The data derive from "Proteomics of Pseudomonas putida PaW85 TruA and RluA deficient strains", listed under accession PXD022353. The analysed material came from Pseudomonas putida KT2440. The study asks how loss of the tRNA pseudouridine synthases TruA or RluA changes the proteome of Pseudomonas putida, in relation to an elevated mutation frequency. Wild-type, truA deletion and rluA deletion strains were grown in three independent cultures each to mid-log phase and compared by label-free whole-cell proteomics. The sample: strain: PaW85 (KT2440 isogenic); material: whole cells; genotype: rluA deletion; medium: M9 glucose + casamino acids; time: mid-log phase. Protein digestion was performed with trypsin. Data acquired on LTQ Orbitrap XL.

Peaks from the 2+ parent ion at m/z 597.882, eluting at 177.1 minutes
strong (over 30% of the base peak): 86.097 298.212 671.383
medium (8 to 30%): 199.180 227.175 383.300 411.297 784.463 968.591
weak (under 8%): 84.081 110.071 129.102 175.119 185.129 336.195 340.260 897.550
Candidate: LLALLPASGLAR
Match confidence: fairly confident
PTMs: none
Molecular formula: C55H99N15O14
Intensity explained: 95%
Bonds covered: 5 of 11
Protein: Uncharacterized protein (PP_5658, A0A140FWK7)
Protein positions: 136-147
Protein's organism: Pseudomonas putida
Precursor neutral mass: 1193.749 Da
Order taken from the database: P6-A11
Assigned peaks: 175.119 y1, 671.383 y7, 336.195 y7²⁺, 784.463 y8, 897.550 y9, 968.591 y10, 227.175 b2, 298.212 b3, 411.297 b4, 199.180 a2, 383.300 a4, 185.129 LA internal, 86.097 immonium L/I